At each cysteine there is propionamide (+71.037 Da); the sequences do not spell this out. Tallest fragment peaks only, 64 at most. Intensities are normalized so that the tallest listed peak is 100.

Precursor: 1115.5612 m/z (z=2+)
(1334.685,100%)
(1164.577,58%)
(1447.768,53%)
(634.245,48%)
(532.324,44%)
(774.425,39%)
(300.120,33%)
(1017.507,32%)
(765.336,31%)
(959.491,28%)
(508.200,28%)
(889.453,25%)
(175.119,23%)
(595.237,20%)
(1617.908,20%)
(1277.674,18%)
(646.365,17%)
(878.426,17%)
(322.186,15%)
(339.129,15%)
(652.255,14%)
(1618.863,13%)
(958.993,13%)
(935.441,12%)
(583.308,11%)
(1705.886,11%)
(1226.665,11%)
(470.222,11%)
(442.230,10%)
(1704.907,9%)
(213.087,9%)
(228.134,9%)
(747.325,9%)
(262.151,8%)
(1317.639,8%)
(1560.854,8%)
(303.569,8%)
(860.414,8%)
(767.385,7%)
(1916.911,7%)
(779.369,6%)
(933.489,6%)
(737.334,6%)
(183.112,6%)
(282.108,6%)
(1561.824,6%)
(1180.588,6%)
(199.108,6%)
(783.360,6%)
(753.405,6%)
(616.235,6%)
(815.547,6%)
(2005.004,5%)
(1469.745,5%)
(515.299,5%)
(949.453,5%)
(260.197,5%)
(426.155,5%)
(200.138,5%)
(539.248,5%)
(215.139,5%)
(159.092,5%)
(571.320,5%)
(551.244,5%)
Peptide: EPSPDSGLLGLFQDQNPLFR, very high, 99%
Elemental formula: C100H152N26O32
Calculated mass: 2229.1066 Da
Precursor mass error: +0.6 ppm
Explained intensity: 69%
Cleavages seen: 14 of 19
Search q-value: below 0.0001
Precursor neutral mass: 2229.108 Da
Stretches of unproven order: E1-S3, P4-D5, S6-G7, P17-L18
Annotated peaks: y11 at 1334.685, y9 at 1164.577, y12 at 1447.768, y4 at 532.324, y6 at 774.425, int. SPD at 300.120, y8 at 1017.507, b8-H2O at 765.336, y17^2+i at 959.491, b5-H2O at 508.200, y7 at 889.453, y1 at 175.119, b6-H2O at 595.237, y10 at 1277.674, y5 at 646.365, b9-H2O at 878.426, y2 at 322.186, b7-H2O at 652.255, y17^2 at 958.993, b10-H2O at 935.441, int. PDSGLL at 583.308, int. PDSGL at 470.222, y15 at 1704.907, int. PD at 213.087, y13 at 1560.854, int. SPD-H2O at 282.108, a2 at 199.108, y4-NH3 at 515.299

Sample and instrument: Origin (species): Bos taurus. Experimental condition: strain: German Holstein; material: kidney cortex and medulla; medium: total mixed ration, 15% crude protein. Proteolysis: trypsin. Instrument for these spectra: Q Exactive HF.